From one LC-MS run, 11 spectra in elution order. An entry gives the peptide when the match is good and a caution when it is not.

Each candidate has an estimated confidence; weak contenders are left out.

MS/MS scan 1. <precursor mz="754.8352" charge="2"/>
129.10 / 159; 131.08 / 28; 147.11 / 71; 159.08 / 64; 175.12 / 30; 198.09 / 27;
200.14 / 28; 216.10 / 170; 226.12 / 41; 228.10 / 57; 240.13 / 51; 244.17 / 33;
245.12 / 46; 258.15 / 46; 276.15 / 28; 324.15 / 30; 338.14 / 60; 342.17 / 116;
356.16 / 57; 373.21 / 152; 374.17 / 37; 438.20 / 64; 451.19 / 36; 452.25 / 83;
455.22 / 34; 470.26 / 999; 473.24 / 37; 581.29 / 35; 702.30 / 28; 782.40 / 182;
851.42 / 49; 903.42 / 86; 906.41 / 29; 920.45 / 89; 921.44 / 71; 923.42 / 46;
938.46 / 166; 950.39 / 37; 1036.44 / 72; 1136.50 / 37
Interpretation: GTSQVSS(ph)PSQPPEK
Estimated probability: 90%
Alternatives: GTSQVS(ph)SPSQPPEK (confidence 5%)
The doubt is over which residue is modified.
Modified residues: phosphorylation on S7; Error: +0.2 ppm; Bond coverage: 8 of 13; Protein match: [F-actin]-monooxygenase MICAL3 (Mical3, Q8CJ19); Location: 1148-1161
Identified fragments (best match):
y(1)-H2O 129.10
a(2) 131.08
y(1) 147.11
b(2) 159.08
internal-SQ-H2O 198.09
internal-SQ 216.10
internal-QP 226.12
b(3)-H2O 228.10
y(2)-H2O 258.15
y(2) 276.15
b(4)-H2O 356.16
y(3) 373.21
b(4) 374.17
y(4)-H2O 452.25
b(5)-H2O 455.22
y(4) 470.26
b(5) 473.24
y(5)-NH3 581.29
y(7) 782.40
y(8)-H3PO4 851.42
y(9)-H3PO4 938.46
y(9) 1036.44

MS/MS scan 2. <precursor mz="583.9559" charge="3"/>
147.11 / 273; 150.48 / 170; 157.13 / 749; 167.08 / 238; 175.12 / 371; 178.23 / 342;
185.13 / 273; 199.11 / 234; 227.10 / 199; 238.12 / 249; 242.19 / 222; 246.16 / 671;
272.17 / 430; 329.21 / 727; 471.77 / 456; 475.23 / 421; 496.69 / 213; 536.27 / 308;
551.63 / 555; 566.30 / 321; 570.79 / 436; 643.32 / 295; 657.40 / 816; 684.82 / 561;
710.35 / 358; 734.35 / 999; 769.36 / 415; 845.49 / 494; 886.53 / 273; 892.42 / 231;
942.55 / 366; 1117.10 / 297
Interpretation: SGKSPS(ph)PSPTSPGSLRK
Estimated probability: 35%
Alternatives: SGKS(ph)PSPSPTSPGSLRK (confidence 25%); SGKSPSPS(ph)PTSPGSLRK (confidence 15%); S(ph)GKSPSPSPTSPGSLRK (confidence 10%)
The doubt is over which residue is modified.
Protein match: Serine/threonine-protein kinase DCLK1 (Dclk1, Q9JLM8); Location: 327-343
Identified fragments (best match):
y(1) 147.11
y(6)^2+ 329.21
y(9)^2+ 471.77
y(6) 657.40
b(8)-H3PO4 710.35
y(8) 845.49
y(9) 942.55

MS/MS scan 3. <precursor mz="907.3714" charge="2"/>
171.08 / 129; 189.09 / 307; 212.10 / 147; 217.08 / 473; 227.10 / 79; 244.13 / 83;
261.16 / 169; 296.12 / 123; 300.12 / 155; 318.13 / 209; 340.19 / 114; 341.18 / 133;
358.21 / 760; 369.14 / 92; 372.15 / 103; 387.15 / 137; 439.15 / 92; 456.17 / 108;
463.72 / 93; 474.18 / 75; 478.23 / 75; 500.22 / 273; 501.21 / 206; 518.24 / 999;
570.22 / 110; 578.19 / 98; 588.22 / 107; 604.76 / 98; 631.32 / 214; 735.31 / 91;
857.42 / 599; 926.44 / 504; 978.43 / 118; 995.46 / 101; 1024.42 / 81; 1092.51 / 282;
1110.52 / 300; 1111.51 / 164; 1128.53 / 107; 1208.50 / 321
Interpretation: SETSSNPSS(ph)PEIC(cam)PNK
Estimated probability: 99%
Modified residues: phosphorylation on S9 and carbamidomethylation on C13; Error: +2.5 ppm; Bond coverage: 9 of 15; Protein match: Rap1 GTPase-activating protein 2 (Rap1gap2, Q5SVL6); Location: 586-601
Identified fragments:
a(2) 189.09
internal-NP 212.10
b(2) 217.08
internal-PE 227.10
y(2)-NH3 244.13
y(2) 261.16
b(3)-H2O 300.12
b(3) 318.13
y(3)-NH3 341.18
y(3) 358.21
b(4)-H2O 387.15
y(8)-H3PO4^2+ 463.72
b(5)-H2O 474.18
y(4)-H2O 500.22
y(4)-NH3 501.21
y(4) 518.24
internal-PSS(ph)PE 578.19
b(6)-H2O 588.22
y(10)^2+ 604.76
y(5) 631.32
y(7) 857.42
y(8)-H3PO4 926.44
y(8) 1024.42
y(10)-H3PO4 1110.52
y(10) 1208.50

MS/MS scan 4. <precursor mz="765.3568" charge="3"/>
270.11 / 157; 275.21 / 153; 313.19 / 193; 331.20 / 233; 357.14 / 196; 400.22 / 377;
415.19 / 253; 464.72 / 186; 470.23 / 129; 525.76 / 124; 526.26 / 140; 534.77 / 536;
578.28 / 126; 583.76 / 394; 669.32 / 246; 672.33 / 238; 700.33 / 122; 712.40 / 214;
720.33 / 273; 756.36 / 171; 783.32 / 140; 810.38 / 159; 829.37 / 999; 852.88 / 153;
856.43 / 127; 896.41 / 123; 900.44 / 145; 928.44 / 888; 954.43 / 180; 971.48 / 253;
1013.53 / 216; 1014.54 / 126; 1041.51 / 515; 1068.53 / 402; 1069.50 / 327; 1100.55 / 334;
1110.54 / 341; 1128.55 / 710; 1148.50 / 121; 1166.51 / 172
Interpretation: SPERTEEVLSPDGSPSKS(ph)PSK
Estimated probability: 90%
Alternatives: SPERTEEVLSPDGSPSKSPS(ph)K (confidence 10%)
The doubt is over which residue is modified.
Modified residues: phosphorylation on S18; Error: +0.5 ppm; Bond coverage: 9 of 20; Protein match: Gamma-adducin (Add3, Q9QYB5); Location: 664-684
Identified fragments (best match):
internal-PDG 270.11
y(3)-H2O 313.19
y(3) 331.20
internal-SPDG 357.14
y(4)-H3PO4 400.22
b(7)^2+ 415.19
b(8)^2+ 464.72
b(4) 470.23
y(11)-H3PO4^2+ 534.77
y(12)-H3PO4^2+ 578.28
y(11)^2+ 583.76
a(6) 672.33
b(6) 700.33
y(7)-H3PO4 712.40
y(7) 810.38
b(7) 829.37
b(8) 928.44
y(9) 954.43
y(10)-H3PO4 971.48
a(9) 1013.53
b(9) 1041.51
y(11)-H3PO4 1068.53
b(10)-H2O 1110.54
b(10) 1128.55
y(11)-H2O 1148.50
y(11) 1166.51

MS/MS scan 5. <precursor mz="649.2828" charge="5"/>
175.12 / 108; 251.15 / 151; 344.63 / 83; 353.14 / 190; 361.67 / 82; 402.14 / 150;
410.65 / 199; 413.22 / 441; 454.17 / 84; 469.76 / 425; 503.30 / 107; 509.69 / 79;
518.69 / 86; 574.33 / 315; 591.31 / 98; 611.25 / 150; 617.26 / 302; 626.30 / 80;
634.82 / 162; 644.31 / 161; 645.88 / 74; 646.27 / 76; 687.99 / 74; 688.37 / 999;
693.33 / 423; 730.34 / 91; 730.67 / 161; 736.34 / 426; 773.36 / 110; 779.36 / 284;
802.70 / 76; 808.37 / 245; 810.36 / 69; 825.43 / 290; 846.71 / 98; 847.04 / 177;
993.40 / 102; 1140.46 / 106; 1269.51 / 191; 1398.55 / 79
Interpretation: KS(ph)HSANDSEEFFREDDSGADLHNATNLR
Estimated probability: 50%
Alternatives: KSHS(ph)ANDSEEFFREDDSGADLHNATNLR (confidence 50%)
The doubt is over which residue is modified.
Identified fragments (best match):
y(1) 175.12
internal-LH 251.15
b(6)-NH3^2+ 344.63
b(6)^2+ 353.14
b(7)-H3PO4^2+ 361.67
b(7)-NH3^2+ 402.14
b(7)^2+ 410.65
y(7)^2+ 413.22
b(8)^2+ 454.17
y(8)^2+ 469.76
y(4) 503.30
b(9)-H2O^2+ 509.69
b(9)^2+ 518.69
y(5) 574.33
y(11)^2+ 591.31
y(12)^2+ 634.82
y(17)^3+ 644.31
parent-NH3^5+ 645.88
y(6) 688.37
y(18)^3+ 693.33
y(19)^3+ 736.34
y(20)^3+ 779.36
y(21)^3+ 808.37
y(7) 825.43
y(22)^3+ 846.71
y(22)^3+ 13C 847.04
b(22)-NH3^2+ 1269.51

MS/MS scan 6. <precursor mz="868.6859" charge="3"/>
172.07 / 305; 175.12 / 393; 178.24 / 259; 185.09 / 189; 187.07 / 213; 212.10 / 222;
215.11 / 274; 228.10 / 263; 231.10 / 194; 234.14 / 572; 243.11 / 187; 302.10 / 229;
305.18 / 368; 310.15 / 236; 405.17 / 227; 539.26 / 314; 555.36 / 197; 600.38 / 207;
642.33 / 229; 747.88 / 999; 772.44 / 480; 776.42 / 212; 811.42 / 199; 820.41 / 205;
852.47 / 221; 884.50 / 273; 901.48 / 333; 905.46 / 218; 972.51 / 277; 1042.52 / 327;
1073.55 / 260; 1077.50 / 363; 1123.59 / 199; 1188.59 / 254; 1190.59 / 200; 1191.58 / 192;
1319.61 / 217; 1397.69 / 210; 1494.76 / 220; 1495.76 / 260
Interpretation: S(ph)ASTES(ph)GFHNHTDTAEGDVLAAAR
Estimated probability: 25%
Alternatives: SAS(ph)TES(ph)GFHNHTDTAEGDVLAAAR (confidence 15%); S(ph)AST(ph)ESGFHNHTDTAEGDVLAAAR (confidence 10%); S(ph)ASTESGFHNHT(ph)DTAEGDVLAAAR (confidence 10%); none of these (confidence 40%)
The doubt is over which residue is modified.
Identified fragments (best match):
y(1) 175.12
b(3)-H3PO4 228.10
internal-EGD 302.10
y(6) 600.38
y(8) 772.44
y(9) 901.48
y(10) 972.51
y(11) 1073.55
y(12) 1188.59

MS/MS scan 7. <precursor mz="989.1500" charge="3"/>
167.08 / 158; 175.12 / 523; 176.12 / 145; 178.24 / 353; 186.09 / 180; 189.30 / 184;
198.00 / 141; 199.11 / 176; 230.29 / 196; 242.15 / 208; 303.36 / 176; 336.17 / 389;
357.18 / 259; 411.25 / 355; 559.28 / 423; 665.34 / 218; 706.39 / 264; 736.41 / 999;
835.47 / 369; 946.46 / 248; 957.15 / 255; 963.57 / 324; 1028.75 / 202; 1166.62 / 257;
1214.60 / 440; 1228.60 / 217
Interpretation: LQDVIHVQGGS(ph)PLQAS(ph)PDKVPLDVHR
Estimated probability: 90%
Modified residues: phosphorylation on S11 and phosphorylation on S16; Error: +0.7 ppm; Bond coverage: 8 of 25; Protein match: cGMP-dependent protein kinase 2 (Prkg2, Q61410); Location: 82-107
Identified fragments:
y(1) 175.12
y(1) 13C 176.12
internal-QG 186.09
b(2) 242.15
b(3) 357.18
y(3) 411.25
b(6) 706.39
y(6) 736.41
y(7) 835.47
y(8) 963.57

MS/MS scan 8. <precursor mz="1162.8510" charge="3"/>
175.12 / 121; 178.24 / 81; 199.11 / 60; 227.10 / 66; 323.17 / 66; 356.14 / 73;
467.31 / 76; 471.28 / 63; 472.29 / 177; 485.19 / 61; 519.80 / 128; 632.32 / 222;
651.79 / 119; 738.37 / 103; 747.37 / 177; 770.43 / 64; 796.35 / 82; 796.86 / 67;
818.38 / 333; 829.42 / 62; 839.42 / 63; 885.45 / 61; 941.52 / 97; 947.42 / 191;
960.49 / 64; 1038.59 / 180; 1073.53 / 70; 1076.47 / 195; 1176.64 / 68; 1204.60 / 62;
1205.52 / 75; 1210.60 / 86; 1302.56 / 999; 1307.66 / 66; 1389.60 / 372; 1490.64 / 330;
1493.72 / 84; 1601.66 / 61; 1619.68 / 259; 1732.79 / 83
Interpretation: RKIS(ph)SESFSSLSSDYLETSPEEEGEC(cam)PLSR
Estimated probability: 20%
Alternatives: RKISSES(ph)FSSLSSDYLETSPEEEGEC(cam)PLSR (confidence 15%); RKISS(ph)ESFSSLSSDYLETSPEEEGEC(cam)PLSR (confidence 15%); RKISSESFSS(ph)LSSDYLETSPEEEGEC(cam)PLSR (confidence 10%); none of these (confidence 40%)
The doubt is over which residue is modified.
Identified fragments (best match):
y(1) 175.12
internal-PE-CO 199.11
internal-PE 227.10
internal-PEE 356.14
b(4)-H3PO4 467.31
y(4) 472.29
internal-PEEE 485.19
y(5) 632.32
y(11)^2+ 651.79
b(14)-H3PO4^2+ 747.37
b(7)-H3PO4 770.43
b(14)^2+ 796.35
y(7) 818.38
b(16)-H3PO4^2+ 885.45
y(8) 947.42
y(9) 1076.47
y(10) 1205.52
y(11) 1302.56
y(12) 1389.60
y(13) 1490.64
b(14)-H3PO4 1493.72
y(28)^2+ 1601.66
y(14) 1619.68

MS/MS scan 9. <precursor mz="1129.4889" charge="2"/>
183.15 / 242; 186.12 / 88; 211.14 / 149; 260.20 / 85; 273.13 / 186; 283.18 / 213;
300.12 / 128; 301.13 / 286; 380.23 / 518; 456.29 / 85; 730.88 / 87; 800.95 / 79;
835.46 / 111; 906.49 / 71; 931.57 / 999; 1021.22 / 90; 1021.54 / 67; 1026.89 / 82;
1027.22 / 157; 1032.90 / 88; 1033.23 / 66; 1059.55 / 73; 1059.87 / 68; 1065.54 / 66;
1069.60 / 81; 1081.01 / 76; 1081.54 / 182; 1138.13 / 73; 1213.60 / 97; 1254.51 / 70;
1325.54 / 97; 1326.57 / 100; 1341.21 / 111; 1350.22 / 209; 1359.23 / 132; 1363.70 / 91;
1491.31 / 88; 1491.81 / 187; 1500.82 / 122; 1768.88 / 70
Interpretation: HYT(ph)VGSYDSFDAPSDYIIK
Estimated probability: 25%
Alternatives: HYTVGS(ph)YDSFDAPSDYIIK (confidence 20%); HYTVGSYDS(ph)FDAPSDYIIK (confidence 15%); none of these (confidence 40%)
The doubt is over which residue is modified.
Identified fragments (best match):
y(2) 260.20
a(2) 273.13
b(2) 301.13
y(7) 835.46
y(8) 906.49
b(11)-H3PO4 1254.51
b(12)-H3PO4 1325.54

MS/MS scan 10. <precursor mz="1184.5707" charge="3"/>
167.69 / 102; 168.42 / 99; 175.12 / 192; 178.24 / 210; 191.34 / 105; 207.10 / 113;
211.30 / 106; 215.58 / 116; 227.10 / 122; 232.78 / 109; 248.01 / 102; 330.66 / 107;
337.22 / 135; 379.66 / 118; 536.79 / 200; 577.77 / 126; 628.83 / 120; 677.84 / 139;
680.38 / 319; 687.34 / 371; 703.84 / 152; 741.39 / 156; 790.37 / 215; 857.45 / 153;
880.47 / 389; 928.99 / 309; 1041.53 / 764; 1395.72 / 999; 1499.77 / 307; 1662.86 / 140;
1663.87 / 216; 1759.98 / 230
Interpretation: RLNNLS(ph)PASHLASSS(ph)PPPGLPSGLPSGLPSGSPSR
Estimated probability: 65%
Alternatives: RLNNLS(ph)PASHLASS(ph)SPPPGLPSGLPSGLPSGSPSR (confidence 5%); RLNNLSPAS(ph)HLASSS(ph)PPPGLPSGLPSGLPSGSPSR (confidence 5%); RLNNLS(ph)PASHLAS(ph)SSPPPGLPSGLPSGLPSGSPSR (confidence 5%)
The doubt is over which residue is modified.
Protein match: SRC kinase signaling inhibitor 1 (Srcin1, Q9QWI6); Location: 361-395
Identified fragments (best match):
y(1) 175.12
b(10)-H3PO4^2+ 536.79
b(12)-H3PO4^2+ 628.83
b(12)^2+ 677.84
b(6)-H3PO4 680.38
y(7) 687.34
y(9) 857.45
y(19)^2+ 880.47
y(20)^2+ 928.99
y(11) 1041.53
y(15) 1395.72
y(18) 1662.86
y(18) 13C 1663.87

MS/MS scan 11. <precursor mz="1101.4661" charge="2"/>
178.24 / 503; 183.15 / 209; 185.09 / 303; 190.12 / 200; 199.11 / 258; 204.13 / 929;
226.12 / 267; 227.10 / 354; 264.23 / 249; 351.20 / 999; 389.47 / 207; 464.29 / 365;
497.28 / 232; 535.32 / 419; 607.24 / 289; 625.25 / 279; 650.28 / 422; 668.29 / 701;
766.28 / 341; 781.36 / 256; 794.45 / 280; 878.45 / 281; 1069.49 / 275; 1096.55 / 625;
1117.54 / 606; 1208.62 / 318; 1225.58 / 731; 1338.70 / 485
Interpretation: AT(ph)LS(ph)DSEIETNSATSAIFGK
Estimated probability: 35%
Alternatives: ATLS(ph)DS(ph)EIETNSATSAIFGK (confidence 35%); AT(ph)LSDS(ph)EIETNSATSAIFGK (confidence 15%); none of these (confidence 15%)
The doubt is over which residue is modified.
Protein match: MAP kinase-activating death domain protein (Madd, Q80U28); Location: 1234-1253
Identified fragments (best match):
y(2) 204.13
y(3) 351.20
y(4) 464.29
y(5) 535.32
b(7)-H3PO4 766.28
y(8) 794.45
y(11) 1096.55
y(12) 1225.58
y(13) 1338.70

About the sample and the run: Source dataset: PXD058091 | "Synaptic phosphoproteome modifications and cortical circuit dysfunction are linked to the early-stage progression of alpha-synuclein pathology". The analysed material came from Mus musculus. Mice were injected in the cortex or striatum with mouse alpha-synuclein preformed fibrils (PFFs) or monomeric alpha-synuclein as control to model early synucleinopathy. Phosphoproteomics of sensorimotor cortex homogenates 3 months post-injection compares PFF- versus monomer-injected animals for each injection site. Sample conditions: strain: C57; material: sensorimotor cortex homogenate; treatment: alpha-synuclein preformed fibrils; time: 3 months post-injection; extract: phosphopeptide enrichment (PolyMAC). Enzymatic digestion was performed using trypsin. The spectra come from Orbitrap Fusion Lumos, and fragmentation was by HCD.